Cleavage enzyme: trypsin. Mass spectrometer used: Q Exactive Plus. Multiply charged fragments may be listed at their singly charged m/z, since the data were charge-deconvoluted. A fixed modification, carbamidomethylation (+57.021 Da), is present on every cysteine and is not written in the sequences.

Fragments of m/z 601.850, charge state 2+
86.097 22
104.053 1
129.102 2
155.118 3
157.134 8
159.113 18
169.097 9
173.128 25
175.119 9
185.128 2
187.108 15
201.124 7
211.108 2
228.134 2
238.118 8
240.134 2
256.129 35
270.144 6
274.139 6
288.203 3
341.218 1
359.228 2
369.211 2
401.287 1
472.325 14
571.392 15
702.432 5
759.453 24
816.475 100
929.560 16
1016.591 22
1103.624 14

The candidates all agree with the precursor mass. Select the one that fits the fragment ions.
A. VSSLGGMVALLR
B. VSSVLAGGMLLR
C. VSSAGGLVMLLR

Option A: VSSLGGMVALLR. Matched b and y ions per candidate: 13 for A, 8 for B and 8 for C.

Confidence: 99%
Peak identities: 816.48 = y8; 256.13 = b3-H2O; 173.13 = int(SL-CO); 759.45 = y7; 86.10 = imm(L/I); 1016.59 = y10; 159.11 = a2; 929.56 = y9; 571.39 = y5; 187.11 = b2; 472.33 = y4; 1103.62 = y11; 169.10 = b2-H2O; 175.12 = y1; 157.13 = int(AL-CO); 201.12 = int(SL); 274.14 = b3; 702.43 = y6; 288.20 = y2; 369.21 = b4-H2O; 228.13 = int(LGG); 185.13 = int(AL); 401.29 = y3; 104.05 = imm(M)